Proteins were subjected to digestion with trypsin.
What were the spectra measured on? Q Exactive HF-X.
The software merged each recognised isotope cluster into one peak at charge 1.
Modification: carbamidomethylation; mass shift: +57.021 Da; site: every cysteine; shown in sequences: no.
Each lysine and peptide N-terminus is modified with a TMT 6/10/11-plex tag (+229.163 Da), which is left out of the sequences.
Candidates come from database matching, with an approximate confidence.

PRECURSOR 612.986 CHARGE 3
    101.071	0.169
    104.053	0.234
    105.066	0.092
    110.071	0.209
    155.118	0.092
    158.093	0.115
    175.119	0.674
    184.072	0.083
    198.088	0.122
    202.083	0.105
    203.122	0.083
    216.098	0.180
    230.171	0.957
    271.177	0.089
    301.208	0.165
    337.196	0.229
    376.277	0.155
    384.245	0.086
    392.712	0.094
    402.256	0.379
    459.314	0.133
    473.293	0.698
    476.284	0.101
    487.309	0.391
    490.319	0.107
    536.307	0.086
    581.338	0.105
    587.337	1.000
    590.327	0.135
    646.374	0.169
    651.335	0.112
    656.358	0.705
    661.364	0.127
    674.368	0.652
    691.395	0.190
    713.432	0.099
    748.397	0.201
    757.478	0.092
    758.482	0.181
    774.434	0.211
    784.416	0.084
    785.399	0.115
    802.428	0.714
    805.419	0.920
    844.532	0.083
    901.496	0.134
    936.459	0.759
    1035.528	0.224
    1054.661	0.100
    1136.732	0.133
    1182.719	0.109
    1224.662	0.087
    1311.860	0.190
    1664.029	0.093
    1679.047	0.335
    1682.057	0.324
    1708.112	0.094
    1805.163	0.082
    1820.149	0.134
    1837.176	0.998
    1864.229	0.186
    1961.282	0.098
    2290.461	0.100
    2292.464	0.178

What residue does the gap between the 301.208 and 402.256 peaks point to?
The difference is 101.048, which corresponds to threonine (T), residue mass 101.048.

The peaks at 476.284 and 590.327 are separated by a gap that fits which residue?
The step is 114.043; asparagine (N) has residue mass 114.043 and matches it.

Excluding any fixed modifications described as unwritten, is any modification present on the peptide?
No, there is none to report.

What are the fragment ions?
175.12 → y1
476.28 → y4
590.33 → y5
661.36 → y6
748.40 → y7
805.42 → y8
936.46 → y9
1035.53 → y10
301.21 → b1
402.26 → b2
473.29 → b3
587.34 → b4
674.37 → b5
802.43 → b6
901.50 → b7
158.09 → y1-NH3
271.18 → y2-NH3
384.25 → b2-H2O
656.36 → b5-H2O
784.42 → b6-H2O
785.40 → b6-NH3
646.37 → a5
774.43 → a6
184.07 → internal NS-H2O
198.09 → internal SQ-H2O
202.08 → internal NS
216.10 → internal SQ
101.07 → imm(Q)
104.05 → imm(M)
230.17 → tag ion

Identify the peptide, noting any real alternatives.
1) ATANSQVMGSANSTLR	very high

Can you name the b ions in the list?
b1, b2, b3, b4, b5, b6 and b7.

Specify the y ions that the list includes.
y1, y4, y5, y6, y7, y8, y9 and y10.

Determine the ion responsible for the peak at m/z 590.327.
Ion: y5. m/z: 590.327. Corresponds to the last 5 residues (NSTLR), charge 1+.

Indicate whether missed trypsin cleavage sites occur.
No missed sites.